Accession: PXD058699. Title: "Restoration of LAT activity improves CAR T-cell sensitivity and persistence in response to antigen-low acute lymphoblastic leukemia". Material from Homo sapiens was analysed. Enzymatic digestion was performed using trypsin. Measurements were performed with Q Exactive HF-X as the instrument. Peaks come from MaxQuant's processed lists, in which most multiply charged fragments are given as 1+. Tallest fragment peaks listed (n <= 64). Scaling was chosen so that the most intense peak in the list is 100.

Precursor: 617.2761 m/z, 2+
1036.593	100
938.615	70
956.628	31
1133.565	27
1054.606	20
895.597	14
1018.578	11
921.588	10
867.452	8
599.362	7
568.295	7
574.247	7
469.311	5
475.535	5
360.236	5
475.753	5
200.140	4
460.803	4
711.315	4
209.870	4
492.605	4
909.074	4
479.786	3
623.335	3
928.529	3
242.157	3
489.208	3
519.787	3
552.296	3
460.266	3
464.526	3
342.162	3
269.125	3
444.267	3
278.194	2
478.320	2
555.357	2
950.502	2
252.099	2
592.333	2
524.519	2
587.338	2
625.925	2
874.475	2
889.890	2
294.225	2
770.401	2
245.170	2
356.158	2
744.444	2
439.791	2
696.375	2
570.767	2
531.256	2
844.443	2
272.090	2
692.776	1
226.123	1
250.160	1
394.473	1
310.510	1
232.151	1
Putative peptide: GQT(ph)PFAGTQDK(+4) (85%)
Monoisotopic mass: 1232.5376 Da | Precursor mass error: +0.0 ppm | Matched intensity: 7% | Bonds covered: 4 of 10 | Source protein: Histone-lysine N-methyltransferase 2D (KMT2D, O14686) | Order taken from the database: G1-T3, G7-K11
What each peak is:
1036.593	100 (none)
938.615	70 (none)
956.628	31 (none)
1133.565	27 (none)
1054.606	20 (none)
895.597	14 (none)
1018.578	11 (none)
921.588	10 (none)
867.452	8 (y8)
599.362	7 (none)
568.295	7 (p-H3PO4++)
574.247	7 (none)
469.311	5 (none)
475.535	5 (none)
360.236	5 (none)
475.753	5 (y9-H3PO4++)
200.140	4 (none)
460.803	4 (none)
711.315	4 (none)
209.870	4 (none)
492.605	4 (none)
909.074	4 (none)
479.786	3 (none)
623.335	3 (y6)
928.529	3 (none)
242.157	3 (none)
489.208	3 (none)
519.787	3 (none)
552.296	3 (y5)
460.266	3 (none)
464.526	3 (none)
342.162	3 (none)
269.125	3 (b3-H3PO4)
444.267	3 (none)
278.194	2 (none)
478.320	2 (none)
555.357	2 (none)
950.502	2 (y9-H3PO4)
252.099	2 (none)
592.333	2 (none)
524.519	2 (none)
587.338	2 (none)
625.925	2 (none)
874.475	2 (none)
889.890	2 (none)
294.225	2 (none)
770.401	2 (y7)
245.170	2 (none)
356.158	2 (none)
744.444	2 (none)
439.791	2 (none)
696.375	2 (none)
570.767	2 (none)
531.256	2 (none)
844.443	2 (none)
272.090	2 (none)
692.776	1 (none)
226.123	1 (none)
250.160	1 (none)
394.473	1 (none)
310.510	1 (none)
232.151	1 (none)